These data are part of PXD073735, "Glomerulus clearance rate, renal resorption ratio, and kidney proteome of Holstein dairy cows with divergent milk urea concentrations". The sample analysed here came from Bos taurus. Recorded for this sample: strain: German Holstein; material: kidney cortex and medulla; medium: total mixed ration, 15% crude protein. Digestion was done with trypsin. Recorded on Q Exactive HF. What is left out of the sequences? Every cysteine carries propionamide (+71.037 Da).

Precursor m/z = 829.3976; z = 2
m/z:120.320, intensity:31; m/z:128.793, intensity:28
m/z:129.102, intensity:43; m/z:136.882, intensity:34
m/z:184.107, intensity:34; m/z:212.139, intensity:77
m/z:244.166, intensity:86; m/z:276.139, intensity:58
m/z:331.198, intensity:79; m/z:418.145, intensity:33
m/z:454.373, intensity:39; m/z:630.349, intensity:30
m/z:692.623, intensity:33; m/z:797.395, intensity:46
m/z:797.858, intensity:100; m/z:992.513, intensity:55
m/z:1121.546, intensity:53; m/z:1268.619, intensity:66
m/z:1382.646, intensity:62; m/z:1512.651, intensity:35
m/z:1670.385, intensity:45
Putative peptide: M[Oxidation]KNFETNDLAFSPK (0.90)
Mods: oxidation on M1
Molecular formula: C73H112N18O24S
Calculated monoisotopic mass: 1656.7818 Da
Error: -0.7 ppm
Explained intensity: 59%
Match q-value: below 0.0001
Source protein: (S)-2-hydroxy-acid oxidase (HAO1, E1BC79)
Location: 183-196
Protein's organism: Bos taurus
Observed mass: 1656.781 Da
Identified fragments: y1-18 (129.102), b2-64 (212.139), y2 (244.166), b2 (276.139), y3 (331.198), p-64^2 (797.395), y9 (992.513), y10 (1121.546), y11 (1268.619), y12 (1382.646)